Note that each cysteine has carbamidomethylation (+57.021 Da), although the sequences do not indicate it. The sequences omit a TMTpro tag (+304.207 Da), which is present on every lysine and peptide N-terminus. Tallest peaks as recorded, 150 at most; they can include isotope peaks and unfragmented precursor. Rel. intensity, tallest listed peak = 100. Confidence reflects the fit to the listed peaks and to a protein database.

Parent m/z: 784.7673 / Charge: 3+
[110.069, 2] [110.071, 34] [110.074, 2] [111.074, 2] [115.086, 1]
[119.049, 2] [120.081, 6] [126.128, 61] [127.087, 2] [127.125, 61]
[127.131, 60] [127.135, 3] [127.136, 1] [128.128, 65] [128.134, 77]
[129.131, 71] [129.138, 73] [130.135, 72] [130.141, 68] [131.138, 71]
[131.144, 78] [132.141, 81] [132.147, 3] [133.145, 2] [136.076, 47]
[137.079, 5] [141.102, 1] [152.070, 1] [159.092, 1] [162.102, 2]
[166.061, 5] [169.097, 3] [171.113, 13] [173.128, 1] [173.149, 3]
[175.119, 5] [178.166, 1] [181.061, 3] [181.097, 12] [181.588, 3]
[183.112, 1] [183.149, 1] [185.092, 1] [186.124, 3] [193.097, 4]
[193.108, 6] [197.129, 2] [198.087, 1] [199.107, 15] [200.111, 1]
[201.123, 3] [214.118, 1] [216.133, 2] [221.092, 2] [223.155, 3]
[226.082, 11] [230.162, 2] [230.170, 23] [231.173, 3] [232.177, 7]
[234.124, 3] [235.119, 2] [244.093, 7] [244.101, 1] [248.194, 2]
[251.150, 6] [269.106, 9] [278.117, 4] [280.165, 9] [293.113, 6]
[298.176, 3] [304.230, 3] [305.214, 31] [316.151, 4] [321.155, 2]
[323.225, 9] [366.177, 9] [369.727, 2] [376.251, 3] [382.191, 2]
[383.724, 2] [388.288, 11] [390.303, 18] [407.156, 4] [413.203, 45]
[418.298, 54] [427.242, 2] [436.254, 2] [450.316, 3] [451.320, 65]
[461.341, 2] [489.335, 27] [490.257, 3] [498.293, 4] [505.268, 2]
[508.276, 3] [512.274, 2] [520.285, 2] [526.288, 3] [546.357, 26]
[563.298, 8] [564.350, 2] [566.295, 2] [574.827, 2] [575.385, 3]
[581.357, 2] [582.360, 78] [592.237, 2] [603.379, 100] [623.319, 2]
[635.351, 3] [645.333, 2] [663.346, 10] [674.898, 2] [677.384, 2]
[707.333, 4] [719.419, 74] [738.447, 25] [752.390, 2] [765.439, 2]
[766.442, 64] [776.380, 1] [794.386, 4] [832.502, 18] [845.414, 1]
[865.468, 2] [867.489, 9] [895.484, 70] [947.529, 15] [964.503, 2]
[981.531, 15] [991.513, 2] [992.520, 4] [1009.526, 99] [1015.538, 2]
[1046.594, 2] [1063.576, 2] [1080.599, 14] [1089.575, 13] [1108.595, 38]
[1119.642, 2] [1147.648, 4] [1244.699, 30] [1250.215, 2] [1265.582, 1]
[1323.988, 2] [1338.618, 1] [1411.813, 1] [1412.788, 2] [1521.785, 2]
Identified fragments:
451.320  y1+ +K
582.360  y2+ +M
719.419  y3+ +H
832.502  y4+ +I
947.529  y5+ +D
1046.594  y6+ +V
1147.648  y7+ +T
1244.699  y8+ +P
418.298  b1+ +L
489.335  b2+ +A
546.357  b3+ +G
603.379  b4+ +G
766.442  b5+ +Y
895.484  b6+ +E
1009.526  b7+ +N
1108.595  b8+ +V
564.350  y2-H2O+
991.513  b7-H2O+
390.303  a1+
461.341  a2+
575.385  a4+
738.447  a5+
867.489  a6+
981.531  a7+
1080.599  a8+
171.113  PT-CO internal
173.128  TV-CO internal
181.097  PT-H2O internal
183.112  TV-H2O internal
186.124  NV-CO internal
193.097  GY-CO internal
197.129  VP internal
199.107  PT internal
201.123  TV internal
214.118  NV internal
221.092  GY internal
223.155  IH-CO internal
226.082  EN-H2O internal
244.093  EN internal
251.150  IH internal
269.106  HM internal
280.165  VPT-H2O internal
293.113  YE internal
298.176  VPT internal
316.151  TVD internal
366.177  DIH internal
382.191  IHM internal
407.156  YEN internal
413.203  PTVD internal
526.288  PTVDI internal
663.346  PTVDIH internal
110.071  imm H
136.076  imm Y
305.214  tag ion
126.128  tag reporter
127.125  tag reporter
127.131  tag reporter
127.135  tag reporter
127.136  tag reporter
128.128  tag reporter
128.134  tag reporter
129.131  tag reporter
129.138  tag reporter
130.135  tag reporter
130.141  tag reporter
131.138  tag reporter
131.144  tag reporter
132.141  tag reporter
132.147  tag reporter
133.145  tag reporter
111.074  imm H iso1
137.079  imm Y iso1
200.111  PT internal iso1
ID: LAGGYENVPTVDIHMK
Certainty: confident
Next best: nothing close
PTMs: only the fixed ones; Precursor mass error: -0.2 ppm; Bond coverage: 15 of 15; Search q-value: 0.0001; Protein match: Multifunctional procollagen lysine hydroxylase and glycosyltransferase LH3 (Plod3, Q9R0E1); Species: Mus musculus; Neutral mass: 2351.280 Da; Residues the ladder does not order: none

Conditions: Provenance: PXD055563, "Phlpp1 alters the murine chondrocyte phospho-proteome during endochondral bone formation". Organism of origin: Mus musculus. The sample: material: chondrocytes; extract: total protein (unenriched); fraction: 08. Digest: trypsin. The mass spectrometer was Orbitrap Fusion Lumos.